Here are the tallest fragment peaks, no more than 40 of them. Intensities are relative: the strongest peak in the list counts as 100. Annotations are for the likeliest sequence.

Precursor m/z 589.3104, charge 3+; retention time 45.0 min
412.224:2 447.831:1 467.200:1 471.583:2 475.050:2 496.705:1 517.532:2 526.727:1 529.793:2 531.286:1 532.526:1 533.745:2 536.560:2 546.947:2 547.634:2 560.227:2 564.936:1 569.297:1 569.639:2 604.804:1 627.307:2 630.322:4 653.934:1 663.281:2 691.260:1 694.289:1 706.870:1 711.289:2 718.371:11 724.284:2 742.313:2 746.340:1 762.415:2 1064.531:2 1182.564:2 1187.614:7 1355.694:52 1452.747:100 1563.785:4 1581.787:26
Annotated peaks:
m/z 1187.614: y10
m/z 1355.694: y12
m/z 1452.747: y13
m/z 1581.787: y14
m/z 718.371: y13-NH3 2+
m/z 1563.785: y14-H2O
Potential peptides:
- ALEPPAEDRGDEVVLR	fairly high, 90%
Modifications: none
Chemical formula: C75H124N22O27
Calculated monoisotopic mass: 1764.9006 Da
Matched intensity: 77%
Cleavages seen: 4 of 15

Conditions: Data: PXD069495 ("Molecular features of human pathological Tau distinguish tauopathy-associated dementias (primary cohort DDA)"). Origin (species): Homo sapiens. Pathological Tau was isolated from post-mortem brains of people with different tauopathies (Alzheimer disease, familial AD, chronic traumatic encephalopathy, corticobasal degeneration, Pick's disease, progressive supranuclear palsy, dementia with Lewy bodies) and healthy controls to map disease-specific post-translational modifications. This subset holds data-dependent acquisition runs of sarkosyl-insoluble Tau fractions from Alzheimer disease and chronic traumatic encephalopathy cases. Sample details: material: cerebral cortex; clinical group: chronic traumatic encephalopathy; extract: sarkosyl-insoluble fraction. Proteins were subjected to digestion with trypsin. Note that the instrument was timsTOF Pro.